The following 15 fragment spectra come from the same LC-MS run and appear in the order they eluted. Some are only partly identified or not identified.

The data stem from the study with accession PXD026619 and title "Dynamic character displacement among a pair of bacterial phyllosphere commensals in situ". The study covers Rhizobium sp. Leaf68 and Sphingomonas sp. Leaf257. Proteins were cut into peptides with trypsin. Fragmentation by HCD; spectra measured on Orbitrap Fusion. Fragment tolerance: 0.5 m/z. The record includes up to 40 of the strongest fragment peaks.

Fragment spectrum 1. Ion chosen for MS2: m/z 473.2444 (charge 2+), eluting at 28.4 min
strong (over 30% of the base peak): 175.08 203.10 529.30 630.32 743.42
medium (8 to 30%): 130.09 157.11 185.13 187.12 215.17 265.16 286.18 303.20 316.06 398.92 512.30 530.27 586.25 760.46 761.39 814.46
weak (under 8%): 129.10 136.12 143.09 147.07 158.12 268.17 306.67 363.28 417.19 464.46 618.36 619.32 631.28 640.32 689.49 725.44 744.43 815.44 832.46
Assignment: MALTPQ(deam)QR [0.85]; MALTPQQ(deam)R [0.10]
The doubt is over which residue is modified.
Peak annotations (top candidate): 157.11 -> y1-H2O; 175.08 -> a2 or y1; 185.13 -> b2-H2O; 203.10 -> b2; 265.16 -> y4++; 286.18 -> y2-NH3; 303.20 -> y2; 306.67 -> y5-H2O++; 316.06 -> b3 or y5++; 363.28 -> y6-H2O++; 398.92 -> y7-H2O++; 417.19 -> b4; 464.46 -> prec-H2O++; 512.30 -> y4-NH3; 529.30 -> y4; 530.27 -> y4 isotope; 630.32 -> y5; 631.28 -> y5 isotope; 725.44 -> y6-H2O; 743.42 -> y6; 744.43 -> y6 isotope; 814.46 -> y7; 815.44 -> y7 isotope

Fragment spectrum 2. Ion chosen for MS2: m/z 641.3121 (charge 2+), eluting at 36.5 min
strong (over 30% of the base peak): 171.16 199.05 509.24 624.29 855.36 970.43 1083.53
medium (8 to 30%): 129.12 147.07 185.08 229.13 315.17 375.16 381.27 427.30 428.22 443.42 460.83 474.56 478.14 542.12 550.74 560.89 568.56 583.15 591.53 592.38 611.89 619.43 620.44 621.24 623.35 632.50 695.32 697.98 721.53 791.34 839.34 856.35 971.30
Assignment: VVIDC(cam)AN(deam)GAAYK [0.98]
Peak annotations: 129.12 -> y1-H2O; 147.07 -> y1; 171.16 -> a2; 199.05 -> b2; 381.27 -> y3; 427.30 -> b4; 509.24 -> y5; 624.29 -> y6; 632.50 -> prec-H2O++; 695.32 -> y7; 855.36 -> y8; 856.35 -> y8 isotope; 970.43 -> y9; 971.30 -> y9 isotope; 1083.53 -> y10

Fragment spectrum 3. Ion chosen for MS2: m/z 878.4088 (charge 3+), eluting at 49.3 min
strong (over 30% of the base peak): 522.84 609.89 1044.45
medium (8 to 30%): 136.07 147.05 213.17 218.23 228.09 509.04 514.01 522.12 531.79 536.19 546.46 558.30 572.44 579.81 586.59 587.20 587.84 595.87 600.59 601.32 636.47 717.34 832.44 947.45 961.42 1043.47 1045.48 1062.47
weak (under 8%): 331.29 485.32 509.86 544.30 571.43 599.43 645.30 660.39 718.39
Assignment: YIHANC(cam)MATVGAVSNPDN(deam)GNTNLAK [0.85]; YIHANC(cam)MATVGAVSNPDNGN(deam)TNLAK [0.05]
The doubt is over which residue is modified.
Peak annotations (top candidate): 136.07 -> imm. Y; 147.05 -> y1; 218.23 -> y2; 331.29 -> y3; 485.32 -> b4; 522.84 -> y10++; 531.79 -> b9++; 546.46 -> y5; 579.81 -> y11++; 599.43 -> b5; 609.89 -> b11++; 636.47 -> b12-H2O++; 645.30 -> b12++; 660.39 -> y6; 717.34 -> y7; 832.44 -> y8; 947.45 -> y9; 961.42 -> b8; 1044.45 -> y10 or b20++; 1062.47 -> b9

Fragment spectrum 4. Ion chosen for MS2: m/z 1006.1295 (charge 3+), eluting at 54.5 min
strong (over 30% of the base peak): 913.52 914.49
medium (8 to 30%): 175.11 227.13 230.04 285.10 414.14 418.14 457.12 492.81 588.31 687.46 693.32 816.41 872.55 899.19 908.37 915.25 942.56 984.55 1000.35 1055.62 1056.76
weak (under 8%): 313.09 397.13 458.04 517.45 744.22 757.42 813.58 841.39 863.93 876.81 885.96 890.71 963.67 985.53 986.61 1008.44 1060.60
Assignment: DNTTNETQNDLREETAEAAPEVAVQDR [0.99]
Peak annotations: 175.11 -> y1; 230.04 -> b2; 313.09 -> b3-H2O; 414.14 -> b4-H2O; 418.14 -> y3; 492.81 -> y9++; 517.45 -> y4; 588.31 -> y5; 687.46 -> y6; 757.42 -> b13-H2O++; 816.41 -> y7; 872.55 -> b15-H2O++; 885.96 -> y16++; 908.37 -> b16-NH3++ or b16-H2O++; 913.52 -> y8; 914.49 -> y8 isotope; 942.56 -> y17++; 984.55 -> y9; 985.53 -> y9 isotope; 1055.62 -> y10; 1056.76 -> y10 isotope

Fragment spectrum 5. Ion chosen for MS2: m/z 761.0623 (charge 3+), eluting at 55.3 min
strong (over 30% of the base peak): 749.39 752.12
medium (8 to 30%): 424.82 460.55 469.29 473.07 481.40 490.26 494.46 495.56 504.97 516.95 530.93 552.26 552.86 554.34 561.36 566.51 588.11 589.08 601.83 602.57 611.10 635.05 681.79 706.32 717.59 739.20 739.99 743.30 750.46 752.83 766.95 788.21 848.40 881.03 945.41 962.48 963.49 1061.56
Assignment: QIAFTSTVEAGDVLVLPFMKD [0.50]
Peak annotations: 561.36 -> b5; 601.83 -> b12-H2O++; 717.59 -> y13++; 749.39 -> b7; 848.40 -> b8; 962.48 -> y8; 963.49 -> y8 isotope; 1061.56 -> y9

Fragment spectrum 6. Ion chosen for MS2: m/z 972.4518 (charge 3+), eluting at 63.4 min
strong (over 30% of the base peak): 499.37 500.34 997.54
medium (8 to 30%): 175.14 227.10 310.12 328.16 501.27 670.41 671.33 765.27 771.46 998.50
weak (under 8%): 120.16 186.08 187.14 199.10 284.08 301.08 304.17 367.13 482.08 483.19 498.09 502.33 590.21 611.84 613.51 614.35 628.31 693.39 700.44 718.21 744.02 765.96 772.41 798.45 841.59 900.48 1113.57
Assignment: FAQGGEGAGEDTGPETLGQDPETGLPVER via the M+1 peak [0.90]
Peak annotations: 175.14 -> y1; 304.17 -> y2; 499.37 -> y9++; 500.34 -> y4; 501.27 -> y4 isotope; 590.21 -> b6; 613.51 -> y5; 670.41 -> y6; 671.33 -> y6 isotope; 693.39 -> b15-H2O++; 718.21 -> b8; 744.02 -> b16-H2O++; 771.46 -> y7; 772.41 -> y7 isotope; 900.48 -> y8; 997.54 -> y9; 998.50 -> y9 isotope

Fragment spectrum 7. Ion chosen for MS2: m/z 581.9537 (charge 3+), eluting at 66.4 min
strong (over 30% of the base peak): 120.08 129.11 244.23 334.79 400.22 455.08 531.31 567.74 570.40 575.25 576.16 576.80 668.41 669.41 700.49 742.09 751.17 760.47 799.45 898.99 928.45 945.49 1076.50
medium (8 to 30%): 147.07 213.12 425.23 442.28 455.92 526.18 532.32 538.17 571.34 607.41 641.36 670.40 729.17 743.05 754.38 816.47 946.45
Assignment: (carb)-RLEQVFEMHGETPK [0.75]
Peak annotations: 120.08 -> imm. F; 129.11 -> y1-H2O; 147.07 -> y1; 244.23 -> y2; 334.79 -> y6++; 400.22 -> y7++; 425.23 -> b3-NH3; 442.28 -> b3; 531.31 -> y5; 532.32 -> y5 isotope; 538.17 -> y9++; 570.40 -> b4; 571.34 -> b4 isotope; 576.16 -> prec-H2O+++; 607.41 -> b9++; 641.36 -> a5; 668.41 -> y6; 669.41 -> b5; 670.40 -> b5 isotope; 700.49 -> b11++; 751.17 -> b12++; 799.45 -> y7 or b13++; 816.47 -> b6; 928.45 -> y8; 945.49 -> b7; 946.45 -> b7 isotope; 1076.50 -> b8

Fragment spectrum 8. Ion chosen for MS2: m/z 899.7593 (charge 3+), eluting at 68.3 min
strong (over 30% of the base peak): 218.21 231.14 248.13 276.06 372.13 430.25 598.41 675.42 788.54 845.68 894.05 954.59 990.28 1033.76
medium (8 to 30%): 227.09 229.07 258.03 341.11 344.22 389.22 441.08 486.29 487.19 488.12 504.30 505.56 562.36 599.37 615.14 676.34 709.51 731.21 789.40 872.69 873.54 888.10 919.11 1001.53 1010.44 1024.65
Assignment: QFLDQTAAMN(deam)PEPELHFQPAPDAK via the M+1 peak [0.70]; QFLDQ(deam)TAAMNPEPELHFQPAPDAK via the M+1 peak [0.15]
Peak annotations (top candidate): 218.21 -> y2; 248.13 -> a2; 276.06 -> b2; 389.22 -> b3; 430.25 -> y4; 486.29 -> b4-H2O; 487.19 -> b4-NH3; 488.12 -> b4-NH3 isotope; 504.30 -> b4; 562.36 -> y10++; 598.41 -> y6; 599.37 -> y6 isotope; 675.42 -> y12++; 788.54 -> y14++; 845.68 -> y15++; 1010.44 -> y9

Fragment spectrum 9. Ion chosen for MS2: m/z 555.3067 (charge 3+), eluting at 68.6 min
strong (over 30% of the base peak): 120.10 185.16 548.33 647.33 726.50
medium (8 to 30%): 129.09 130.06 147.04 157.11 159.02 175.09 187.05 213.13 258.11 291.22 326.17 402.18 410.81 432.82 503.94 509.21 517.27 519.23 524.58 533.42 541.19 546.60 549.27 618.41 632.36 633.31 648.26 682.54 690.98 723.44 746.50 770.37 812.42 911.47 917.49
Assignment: GTLKVGDVFVVGAESGK via the M+1 peak [0.99]
Peak annotations: 120.10 -> imm. F; 129.09 -> y1-H2O; 147.04 -> y1; 159.02 -> b2; 187.05 -> y2-NH3; 291.22 -> y3; 402.18 -> y4-H2O; 548.33 -> y6; 549.27 -> y6 isotope; 632.36 -> y13++; 647.33 -> y7; 648.26 -> y7 isotope; 746.50 -> y8; 770.37 -> b8; 917.49 -> b9

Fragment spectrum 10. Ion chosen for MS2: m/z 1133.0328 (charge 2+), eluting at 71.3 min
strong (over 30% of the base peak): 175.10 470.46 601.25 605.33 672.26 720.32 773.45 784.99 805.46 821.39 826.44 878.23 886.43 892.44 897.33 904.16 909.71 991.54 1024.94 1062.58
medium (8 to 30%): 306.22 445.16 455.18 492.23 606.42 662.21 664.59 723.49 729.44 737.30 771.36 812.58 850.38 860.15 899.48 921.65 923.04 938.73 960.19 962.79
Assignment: SGETEDATIADLAVATN(deam)C(cam)GQIK [0.85]
Peak annotations: 445.16 -> y4; 601.25 -> b6-H2O; 605.33 -> y5; 606.42 -> y5 isotope; 662.21 -> a7; 672.26 -> b7-H2O; 720.32 -> y6; 821.39 -> y7; 886.43 -> b9-H2O; 892.44 -> y8; 991.54 -> y9; 1062.58 -> y10

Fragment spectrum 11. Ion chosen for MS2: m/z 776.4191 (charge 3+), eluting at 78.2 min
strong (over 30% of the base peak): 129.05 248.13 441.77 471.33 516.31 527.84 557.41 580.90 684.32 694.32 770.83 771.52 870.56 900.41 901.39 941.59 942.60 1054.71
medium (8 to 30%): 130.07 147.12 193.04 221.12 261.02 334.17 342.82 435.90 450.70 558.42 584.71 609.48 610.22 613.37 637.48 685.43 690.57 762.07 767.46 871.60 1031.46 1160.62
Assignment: (carb)-RVDQAASEMELIAGQKPVITK [0.55]
Peak annotations: 129.05 -> y1-H2O; 147.12 -> y1; 248.13 -> y2; 342.82 -> b6++; 435.90 -> y8++; 450.70 -> b8++; 471.33 -> y9++; 516.31 -> b9++; 527.84 -> y10++; 557.41 -> y5; 558.42 -> y5 isotope; 580.90 -> b10++; 584.71 -> y11++; 613.37 -> b5; 637.48 -> b11++; 684.32 -> b6; 685.43 -> y6; 694.32 -> b12++ or b19+++; 771.52 -> b7; 870.56 -> y8; 871.60 -> y8 isotope; 900.41 -> b8; 901.39 -> b8 isotope; 941.59 -> y9; 942.60 -> y9 isotope; 1031.46 -> b9; 1054.71 -> y10; 1160.62 -> b10

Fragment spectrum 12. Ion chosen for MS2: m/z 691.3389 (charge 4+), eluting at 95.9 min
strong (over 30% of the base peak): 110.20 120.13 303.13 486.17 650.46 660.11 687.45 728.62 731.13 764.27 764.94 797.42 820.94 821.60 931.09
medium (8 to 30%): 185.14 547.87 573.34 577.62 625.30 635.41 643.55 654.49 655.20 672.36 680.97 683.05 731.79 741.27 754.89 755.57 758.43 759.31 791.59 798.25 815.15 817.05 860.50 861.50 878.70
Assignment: (carb)-LRMEVSTFDNAHSFRPMAGVVAHF [0.85]
Peak annotations: 110.20 -> imm. H; 120.13 -> imm. F; 303.13 -> y2; 486.17 -> y13+++; 547.87 -> y15+++; 573.34 -> b4; 654.49 -> b11++ or b5-H2O; 660.11 -> y12++; 672.36 -> b5; 728.62 -> y13++; 731.13 -> b19+++ or y20+++; 741.27 -> b6-H2O; 754.89 -> y14-H2O++; 759.31 -> b6; 764.27 -> y14++ or b20+++; 797.42 -> b21+++; 820.94 -> y15++ or b22+++; 860.50 -> b7; 878.70 -> y16++

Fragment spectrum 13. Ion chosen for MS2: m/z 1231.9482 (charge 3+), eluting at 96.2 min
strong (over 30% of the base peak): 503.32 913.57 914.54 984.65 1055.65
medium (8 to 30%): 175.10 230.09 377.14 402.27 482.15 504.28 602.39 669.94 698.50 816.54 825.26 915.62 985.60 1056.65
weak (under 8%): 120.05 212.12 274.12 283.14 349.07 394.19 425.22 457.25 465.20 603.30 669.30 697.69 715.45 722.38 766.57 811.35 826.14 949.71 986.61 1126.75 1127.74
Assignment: NN(deam)FFGSAPLRNDTNVFTSTGGTGPNAAAPTLVTGAVR [0.50]; N(deam)NFFGSAPLRNDTNVFTSTGGTGPNAAAPTLVTGAVR [0.40]
The doubt is over which residue is modified.
Peak annotations (top candidate): 120.05 -> imm. F; 175.10 -> y1; 212.12 -> b2-H2O; 230.09 -> b2; 274.12 -> y2; 377.14 -> b3; 402.27 -> y4; 457.25 -> y9++; 503.32 -> y5; 504.28 -> y5 isotope; 602.39 -> y6; 603.30 -> y6 isotope; 715.45 -> y7; 722.38 -> b7-NH3; 816.54 -> y8; 825.26 -> b15++; 913.57 -> y9; 914.54 -> y9 isotope; 984.65 -> y10; 985.60 -> y10 isotope; 1055.65 -> y11; 1056.65 -> y11 isotope; 1126.75 -> y12; 1127.74 -> y12 isotope

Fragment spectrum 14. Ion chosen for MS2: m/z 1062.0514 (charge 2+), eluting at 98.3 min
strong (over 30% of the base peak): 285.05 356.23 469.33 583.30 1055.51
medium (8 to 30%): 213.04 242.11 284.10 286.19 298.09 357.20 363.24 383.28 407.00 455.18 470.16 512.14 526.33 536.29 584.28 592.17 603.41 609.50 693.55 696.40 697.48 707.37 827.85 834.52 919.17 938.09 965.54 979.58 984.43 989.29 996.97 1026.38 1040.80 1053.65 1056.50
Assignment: (carb)-IQALGGISIATPHDVAEMTR [0.90]
Peak annotations: 285.05 -> b2; 356.23 -> b3; 357.20 -> b3 isotope; 469.33 -> b4; 470.16 -> b4 isotope; 526.33 -> b5; 536.29 -> y4; 583.30 -> b6; 584.28 -> b6 isotope; 696.40 -> b7; 827.85 -> y16++; 1055.51 -> y9; 1056.50 -> y9 isotope

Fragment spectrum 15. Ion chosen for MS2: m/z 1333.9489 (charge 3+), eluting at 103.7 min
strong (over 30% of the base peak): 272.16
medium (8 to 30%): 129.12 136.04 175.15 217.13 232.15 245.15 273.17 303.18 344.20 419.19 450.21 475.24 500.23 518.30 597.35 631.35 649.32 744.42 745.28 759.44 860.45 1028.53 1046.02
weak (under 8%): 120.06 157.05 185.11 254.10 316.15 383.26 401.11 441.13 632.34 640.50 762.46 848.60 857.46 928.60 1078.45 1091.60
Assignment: SSPFVMIGLNDGQHSEPM(ox)TAQIDDDQPNTLFFFAGR via the M+1 peak [0.75]; SSPFVMIGLN(deam)DGQHSEPM(ox)TAQIDDDQPNTLFFFAGR [0.05]
The 1 Da shift has two readings: isotope or deamidation.
Peak annotations (top candidate): 120.06 -> imm. F; 175.15 -> y1 or b2; 232.15 -> y2; 254.10 -> b3-H2O; 272.16 -> b3; 303.18 -> y3; 419.19 -> b4; 450.21 -> y4; 500.23 -> b5-H2O; 518.30 -> b5; 597.35 -> y5; 631.35 -> b6-H2O; 632.34 -> b6-H2O isotope; 649.32 -> b6; 744.42 -> y6; 745.28 -> y6 isotope; 762.46 -> b7; 857.46 -> y7; 1028.53 -> y18++ or b10-H2O